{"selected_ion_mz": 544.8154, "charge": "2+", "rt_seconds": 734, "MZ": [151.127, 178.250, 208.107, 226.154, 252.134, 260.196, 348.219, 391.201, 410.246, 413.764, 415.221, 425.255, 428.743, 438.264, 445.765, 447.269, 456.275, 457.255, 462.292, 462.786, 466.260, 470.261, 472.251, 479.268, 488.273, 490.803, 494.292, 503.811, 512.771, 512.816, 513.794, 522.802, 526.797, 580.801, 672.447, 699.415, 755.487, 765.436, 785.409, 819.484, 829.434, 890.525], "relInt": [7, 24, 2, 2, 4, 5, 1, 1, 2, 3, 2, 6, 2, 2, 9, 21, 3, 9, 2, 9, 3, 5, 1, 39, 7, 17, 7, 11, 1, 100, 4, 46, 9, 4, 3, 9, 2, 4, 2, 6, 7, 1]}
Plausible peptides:
1. TPAM[+15.9949]QRKKL (confidence 0.99)
Formula: C46H85N15O13S; Theoretical neutral mass: 1087.6172 Da; Precursor mass error: -0.9 ppm; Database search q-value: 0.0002; Organism: Homo sapiens; Neutral mass: 1087.616 Da; Order not fixed by the main ion series: Q5-K7
Explained peaks: 512.816 -> precursor-CH4SO²⁺, 479.268 -> b8²⁺, 445.765 -> y7²⁺, 494.292 -> y8²⁺, 829.434 -> b7, 819.484 -> y6, 470.261 -> b8-H2O²⁺, 260.196 -> y2, 252.134 -> b3-H2O, 765.436 -> b7-CH4SO, 672.447 -> y5, 413.764 -> y7-CH4SO²⁺, 410.246 -> y6²⁺, 755.487 -> y6-CH4SO, 462.292 -> y8-CH4SO²⁺, 415.221 -> b7²⁺, 890.525 -> y7

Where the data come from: The sample material stems from Homo sapiens. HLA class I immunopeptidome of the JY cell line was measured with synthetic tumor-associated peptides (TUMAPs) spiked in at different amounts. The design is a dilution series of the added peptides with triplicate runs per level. Experimental condition: strain: JY cell line. No enzymatic digestion preceded the measurement of these peptides. These are CID spectra.